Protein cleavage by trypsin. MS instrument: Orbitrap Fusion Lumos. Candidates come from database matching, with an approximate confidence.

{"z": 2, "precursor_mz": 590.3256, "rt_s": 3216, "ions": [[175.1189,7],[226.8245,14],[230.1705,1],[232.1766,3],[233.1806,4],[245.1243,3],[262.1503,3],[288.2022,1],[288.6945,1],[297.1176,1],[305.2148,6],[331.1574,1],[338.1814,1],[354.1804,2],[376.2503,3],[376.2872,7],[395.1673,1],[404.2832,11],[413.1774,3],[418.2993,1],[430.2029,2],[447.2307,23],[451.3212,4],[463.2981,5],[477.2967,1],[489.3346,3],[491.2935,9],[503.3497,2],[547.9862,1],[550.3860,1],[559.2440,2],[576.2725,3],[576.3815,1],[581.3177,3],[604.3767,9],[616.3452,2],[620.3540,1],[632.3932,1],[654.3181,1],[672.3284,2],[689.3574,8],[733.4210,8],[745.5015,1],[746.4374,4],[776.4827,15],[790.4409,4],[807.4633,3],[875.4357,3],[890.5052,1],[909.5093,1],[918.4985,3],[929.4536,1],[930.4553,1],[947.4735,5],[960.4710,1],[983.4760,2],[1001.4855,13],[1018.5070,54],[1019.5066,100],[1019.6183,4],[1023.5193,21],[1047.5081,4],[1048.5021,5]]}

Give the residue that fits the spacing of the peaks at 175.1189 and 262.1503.
The step is 87.0314; serine (S) has residue mass 87.0320 and matches it.

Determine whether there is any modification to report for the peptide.
Affirmative: a TMTpro tag on the N-terminus.

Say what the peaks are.
175.1189 y1 +R, 262.1503 y2 +S, 447.2307 y4 +GQ, 576.2725 y5 +E, 689.3574 y6 +L, 491.2935 b1 +[+304.2071]-W, 604.3767 b2 +L, 733.4210 b3 +E, 790.4409 b4 +G, 918.4985 b5 +Q, 245.1243 y2-NH3, 430.2029 y4-NH3, 559.2440 y5-NH3, 672.3284 y6-NH3, 463.2981 a1, 576.3815 a2, 890.5052 a5, 581.3177 precursor-H2O++, 305.2148 tag ion

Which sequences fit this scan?
[+304.2071]-WLEGQSR (prob. 0.99)

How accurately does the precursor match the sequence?
Calculated m/z 590.3257 implies an error of -0.2 ppm.